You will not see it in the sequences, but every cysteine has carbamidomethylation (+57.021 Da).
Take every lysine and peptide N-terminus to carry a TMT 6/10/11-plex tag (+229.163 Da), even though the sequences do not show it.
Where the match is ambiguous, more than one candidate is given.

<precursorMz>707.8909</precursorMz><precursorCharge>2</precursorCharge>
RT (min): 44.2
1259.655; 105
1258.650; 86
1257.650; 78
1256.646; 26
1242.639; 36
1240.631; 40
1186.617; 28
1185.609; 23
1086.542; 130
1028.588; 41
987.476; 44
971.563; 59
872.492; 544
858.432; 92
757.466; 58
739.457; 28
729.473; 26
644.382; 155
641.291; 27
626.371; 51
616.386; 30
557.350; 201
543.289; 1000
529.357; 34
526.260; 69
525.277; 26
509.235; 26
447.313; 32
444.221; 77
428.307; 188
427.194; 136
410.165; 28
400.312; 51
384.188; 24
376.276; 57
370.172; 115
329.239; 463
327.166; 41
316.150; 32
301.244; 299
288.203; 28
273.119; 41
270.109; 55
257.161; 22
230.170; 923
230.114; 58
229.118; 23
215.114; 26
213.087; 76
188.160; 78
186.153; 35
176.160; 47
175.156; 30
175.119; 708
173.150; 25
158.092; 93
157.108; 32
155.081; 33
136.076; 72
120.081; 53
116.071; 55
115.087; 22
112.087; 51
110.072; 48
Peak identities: 175.119 -> y1 +R, 444.221 -> y4 +GPD, 543.289 -> y5 +V, 858.432 -> y8 +SLD, 987.476 -> y9 +E, 1086.542 -> y10 +V, 329.239 -> b1 +V, 428.307 -> b2 +V, 557.350 -> b3 +E, 644.382 -> b4 +S, 757.466 -> b5 +L, 872.492 -> b6 +D, 971.563 -> b7 +V, 1028.588 -> b8 +G, 157.108 -> y1-H2O, 158.092 -> y1-NH3, 273.119 -> y2-NH3, 370.172 -> y3-NH3, 427.194 -> y4-NH3, 525.277 -> y5-H2O, 526.260 -> y5-NH3, 641.291 -> y6-NH3, 626.371 -> b4-H2O, 739.457 -> b5-H2O, 301.244 -> a1, 400.312 -> a2, 529.357 -> a3, 616.386 -> a4, 729.473 -> a5, 155.081 -> GP internal, 213.087 -> PD internal, 229.118 -> VE internal, 270.109 -> GPD internal, 316.150 -> VES internal, 112.087 -> R-NH3 immonium, 230.170 -> cleaved tag
Suggested sequence: VVESLDVGPDR (prob. 99%)
Modified residues: only the fixed ones
Formula: C58[13C]4H104N15[15N]O21
Monoisotopic mass: 1413.7666 Da
Mass error: +0.4 ppm
Matched intensity: 83%
Cleavages seen: 9 of 10
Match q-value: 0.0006
Taxon: Mus musculus
Precursor neutral mass: 1413.767 Da
Residues whose order the peaks leave open: P9-D10

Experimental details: Sample: Mus musculus. Recorded for this sample: strain: C57BL/6 background; material: tibialis anterior muscle; health: mixed: healthy and Duchenne muscular dystrophy models; time: 16 weeks of age; multiplexed genotypes: wild type, mdx, mdx52 (3 mice each); fraction: IEF fraction 22. For digestion, trypsin was used. MS instrument: Q Exactive | fragmentation: HCD.